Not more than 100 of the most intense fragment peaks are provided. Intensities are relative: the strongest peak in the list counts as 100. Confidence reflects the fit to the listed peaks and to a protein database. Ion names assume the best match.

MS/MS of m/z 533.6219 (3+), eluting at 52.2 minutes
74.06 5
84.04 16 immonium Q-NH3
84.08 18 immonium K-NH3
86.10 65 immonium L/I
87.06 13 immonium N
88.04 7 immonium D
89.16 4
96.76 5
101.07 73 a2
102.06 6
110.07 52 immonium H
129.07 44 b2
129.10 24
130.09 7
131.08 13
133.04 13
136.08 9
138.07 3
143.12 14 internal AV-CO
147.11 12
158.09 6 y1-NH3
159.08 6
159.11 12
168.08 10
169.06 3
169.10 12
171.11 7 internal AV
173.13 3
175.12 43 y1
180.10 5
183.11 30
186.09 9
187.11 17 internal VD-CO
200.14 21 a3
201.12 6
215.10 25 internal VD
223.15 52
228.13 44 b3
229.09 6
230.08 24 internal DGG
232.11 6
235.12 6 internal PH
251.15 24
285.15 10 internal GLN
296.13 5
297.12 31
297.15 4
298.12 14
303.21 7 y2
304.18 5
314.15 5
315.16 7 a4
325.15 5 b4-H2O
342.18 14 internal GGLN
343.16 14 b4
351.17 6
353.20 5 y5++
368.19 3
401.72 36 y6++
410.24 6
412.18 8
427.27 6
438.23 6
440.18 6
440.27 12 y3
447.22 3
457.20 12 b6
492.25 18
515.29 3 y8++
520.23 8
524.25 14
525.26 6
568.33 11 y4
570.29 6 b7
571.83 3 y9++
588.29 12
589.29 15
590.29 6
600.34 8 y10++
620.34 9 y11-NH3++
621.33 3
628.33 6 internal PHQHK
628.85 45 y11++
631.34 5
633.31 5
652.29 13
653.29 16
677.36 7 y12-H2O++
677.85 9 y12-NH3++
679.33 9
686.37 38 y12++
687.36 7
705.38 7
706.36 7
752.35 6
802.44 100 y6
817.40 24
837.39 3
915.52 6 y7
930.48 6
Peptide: GAVDGGLNIPHQHKR
Assignment confidence: 99%
Formula: C68H111N25O20; Monoisotopic mass: 1597.8437 Da; Mass error: +0.1 ppm; Explained intensity: 60%; Bonds covered: 13 of 14; Neutral mass: 1597.844 Da
Further peaks fit a co-eluting peptide: HIADLAGNEK [z=2] - y1 147.11, b2 251.15, y4 447.22, y6 631.34, y8 817.40, y9 930.48

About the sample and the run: Sample origin: Trichoplax sp. H2. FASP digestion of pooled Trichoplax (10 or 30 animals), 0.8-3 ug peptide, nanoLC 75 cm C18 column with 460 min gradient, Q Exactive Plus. Sample details: material: whole animals. The proteins had been digested by trypsin. Note that fragmentation was by HCD.